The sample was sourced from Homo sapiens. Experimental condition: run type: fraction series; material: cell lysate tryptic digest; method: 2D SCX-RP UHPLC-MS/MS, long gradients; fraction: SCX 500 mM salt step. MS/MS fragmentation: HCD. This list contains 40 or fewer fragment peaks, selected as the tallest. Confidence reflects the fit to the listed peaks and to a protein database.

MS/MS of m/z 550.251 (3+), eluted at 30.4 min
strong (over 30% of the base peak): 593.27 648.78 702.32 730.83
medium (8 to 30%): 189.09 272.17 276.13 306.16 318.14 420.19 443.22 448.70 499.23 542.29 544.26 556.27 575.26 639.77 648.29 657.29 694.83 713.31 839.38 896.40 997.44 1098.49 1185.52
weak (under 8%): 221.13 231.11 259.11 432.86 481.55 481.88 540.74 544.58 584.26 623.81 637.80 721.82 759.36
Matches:
  STFQSTTGHC(+57.02)VHMR (confidence 99%)
PTMs: carbamidomethylation on C10
Formula: C67H105N23O22S2
Theoretical neutral mass: 1647.7246 Da
Intensity explained: 82%
Cleavages seen: 11 of 13
Protein's organism: Homo sapiens
Measured neutral mass: 1647.731 Da
Residues whose order the peaks leave open: S1-T2, M13-R14
Labelled peaks: 306.16 y(2) | 443.22 y(3) | 542.29 y(4) | 702.32 y(5) | 839.38 y(6) | 420.19 y(6)++ | 896.40 y(7) | 448.70 y(7)++ | 997.44 y(8) | 499.23 y(8)++ | 1098.49 y(9) | 1185.52 y(10) | 593.27 y(10)++ | 657.29 y(11)++ | 730.83 y(12)++ | 189.09 b(2) | 540.74 y(9)-H2O++ | 584.26 y(10)-H2O++ | 648.29 y(11)-H2O++ | 648.78 y(11)-NH3++ | 721.82 y(12)-H2O++ | 318.14 b(3)-H2O | 544.58 p-NH3+++ | 276.13 int(FQ)